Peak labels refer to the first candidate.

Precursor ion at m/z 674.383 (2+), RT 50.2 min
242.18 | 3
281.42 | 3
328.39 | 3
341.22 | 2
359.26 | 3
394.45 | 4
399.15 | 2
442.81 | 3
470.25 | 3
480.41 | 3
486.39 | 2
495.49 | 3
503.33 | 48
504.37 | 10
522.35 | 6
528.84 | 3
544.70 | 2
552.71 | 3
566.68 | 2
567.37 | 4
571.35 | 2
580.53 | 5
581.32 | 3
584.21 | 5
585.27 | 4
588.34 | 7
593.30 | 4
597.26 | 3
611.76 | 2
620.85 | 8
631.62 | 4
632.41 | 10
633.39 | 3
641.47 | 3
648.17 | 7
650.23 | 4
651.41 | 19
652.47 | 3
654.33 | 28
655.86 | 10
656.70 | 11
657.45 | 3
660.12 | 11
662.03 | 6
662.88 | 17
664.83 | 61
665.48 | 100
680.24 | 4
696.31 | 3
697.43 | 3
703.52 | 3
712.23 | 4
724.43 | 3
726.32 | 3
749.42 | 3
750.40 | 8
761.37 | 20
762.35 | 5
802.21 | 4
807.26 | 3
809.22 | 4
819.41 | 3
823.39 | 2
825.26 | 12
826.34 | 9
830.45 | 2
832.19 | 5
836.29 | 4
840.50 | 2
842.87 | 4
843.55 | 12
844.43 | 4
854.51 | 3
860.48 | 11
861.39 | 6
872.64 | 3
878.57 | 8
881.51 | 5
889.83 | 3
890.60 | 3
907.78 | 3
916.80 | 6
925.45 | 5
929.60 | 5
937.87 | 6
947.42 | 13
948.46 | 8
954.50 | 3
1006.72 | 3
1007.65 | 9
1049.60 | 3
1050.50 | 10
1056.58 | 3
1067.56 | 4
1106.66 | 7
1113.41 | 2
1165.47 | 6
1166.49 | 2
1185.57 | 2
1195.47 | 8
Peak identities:
mz,ion
522.35,y4
651.41,y5
750.40,y6
878.57,y7
1007.65,y8
1106.66,y9
242.18,b2
341.22,b3
470.25,b4
697.43,b6
954.50,b8
1067.56,b9
860.48,y7-H2O
1049.60,b9-H2O
1050.50,b9-NH3
665.48,precursor-H2O(2+)
652.47,y5 13C
Shortlist:
  QLVEQVEQIQK[Label:13C(6)] | secure
Modified residues: a heavy SILAC label on K11 | Molecular formula: C52[13C]6H100N16O20 | Calculated mass: 1346.7501 Da | Explained intensity: 27% | Protein: Transmembrane emp24 domain-containing protein 9 (Tmed9, Q99KF1) | Position in protein: 170-180 | Order taken from the database: Q1-L2, Q10-K11

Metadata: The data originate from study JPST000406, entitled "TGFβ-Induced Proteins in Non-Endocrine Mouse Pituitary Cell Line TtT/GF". Material from Mus musculus was analysed. Sample conditions: strain: TtT/GF; material: cultured cells; silac mix: vehicle (light) and TGFβ (heavy); fraction: fraction 4. Protease: trypsin. Spectra from LTQ Orbitrap. Fragment masses are of low resolution, good to about 0.5 m/z.